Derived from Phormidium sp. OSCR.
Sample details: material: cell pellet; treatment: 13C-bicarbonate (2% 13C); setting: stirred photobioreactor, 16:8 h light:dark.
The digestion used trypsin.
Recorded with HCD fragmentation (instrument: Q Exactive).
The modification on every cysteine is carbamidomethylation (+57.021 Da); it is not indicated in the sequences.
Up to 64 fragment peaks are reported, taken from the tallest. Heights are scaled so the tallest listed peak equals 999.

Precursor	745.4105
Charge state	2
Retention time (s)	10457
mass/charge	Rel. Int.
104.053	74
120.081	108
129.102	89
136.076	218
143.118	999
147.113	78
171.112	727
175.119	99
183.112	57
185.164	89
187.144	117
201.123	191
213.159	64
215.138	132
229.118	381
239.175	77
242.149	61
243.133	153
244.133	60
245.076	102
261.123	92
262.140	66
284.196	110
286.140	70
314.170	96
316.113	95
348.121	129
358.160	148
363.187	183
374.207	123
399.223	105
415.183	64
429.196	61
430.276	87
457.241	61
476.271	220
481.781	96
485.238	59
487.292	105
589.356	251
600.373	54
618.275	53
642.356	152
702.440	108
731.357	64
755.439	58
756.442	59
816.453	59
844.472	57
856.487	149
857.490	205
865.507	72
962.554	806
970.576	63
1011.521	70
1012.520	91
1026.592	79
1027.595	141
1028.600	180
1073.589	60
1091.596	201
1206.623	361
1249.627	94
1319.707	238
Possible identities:
  AVLDEPYILLTDK [fairly confident, 90%]
  AVLDEPYILITDK [doubtful, 5%]
Mass alone cannot separate the I and L versions.
Chemical formula: C69H112N14O22
Calculated monoisotopic mass: 1488.8076 Da
Share of listed intensity explained: 69%
Assigned peaks, taking the likeliest candidate:
- y1-H2O, 129.102
- immonium Y, 136.076
- a2, 143.118
- y1, 147.113
- b2, 171.112
- int VL-CO, 185.164
- int LT-CO, 187.144
- int LD-CO, 201.123
- int VL, 213.159
- int LT, 215.138
- int LD, 229.118
- int DE, 245.076
- int PY, 261.123
- y2, 262.140
- b3, 284.196
- int LDE, 358.160
- y3, 363.187
- int PYI, 374.207
- b4, 399.223
- y4, 476.271
- y8++, 481.781
- int PYIL, 487.292
- y5, 589.356
- int PYILL, 600.373
- y6, 702.440
- y7, 865.507
- y8, 962.554
- y9-H2O, 1073.589
- y9, 1091.596
- y10, 1206.623
- y11, 1319.707